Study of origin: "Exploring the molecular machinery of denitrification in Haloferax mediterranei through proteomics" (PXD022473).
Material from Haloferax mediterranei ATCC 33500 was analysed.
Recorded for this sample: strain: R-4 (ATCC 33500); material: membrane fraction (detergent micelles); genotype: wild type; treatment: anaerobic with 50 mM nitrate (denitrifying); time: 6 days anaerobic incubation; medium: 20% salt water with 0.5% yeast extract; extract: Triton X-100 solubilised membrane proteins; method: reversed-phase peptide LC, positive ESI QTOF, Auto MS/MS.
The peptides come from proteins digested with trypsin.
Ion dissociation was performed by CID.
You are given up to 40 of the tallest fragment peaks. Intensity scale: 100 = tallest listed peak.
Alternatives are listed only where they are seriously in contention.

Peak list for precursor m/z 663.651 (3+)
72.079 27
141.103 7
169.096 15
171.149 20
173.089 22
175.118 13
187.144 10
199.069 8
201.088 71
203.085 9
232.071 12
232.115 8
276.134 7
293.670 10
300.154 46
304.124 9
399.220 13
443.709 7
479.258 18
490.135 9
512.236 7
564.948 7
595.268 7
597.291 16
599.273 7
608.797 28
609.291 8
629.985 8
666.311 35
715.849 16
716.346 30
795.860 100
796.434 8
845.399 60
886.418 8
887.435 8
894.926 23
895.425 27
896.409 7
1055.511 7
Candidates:
* AEVVC[+57.0215]VDGSDDRTPEIAR [90%]
Mods: carbamidomethylation on C5
Elemental formula: C80H133N25O32S
Intensity explained: 68%
Bonds covered: 8 of 17
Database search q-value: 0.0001
Protein's organism: Haloferax mediterranei
Observed mass: 1987.931 Da
Residues whose order the peaks leave open: A1-E2, G8-D10, D11-A17
Interpreted peaks: 175.118 [y1], 479.258 [y8(2+)], 608.797 [y11(2+)], 666.311 [y12(2+)], 715.849 [y13(2+)], 795.860 [y14(2+)], 845.399 [y15(2+)], 894.926 [y16(2+)], 201.088 [b2], 300.154 [b3], 399.220 [b4], 1055.511 [y9-NH3], 886.418 [y16-NH3(2+)], 173.089 [a2], 72.079 [V immonium], 895.425 [y16(2+) isotope]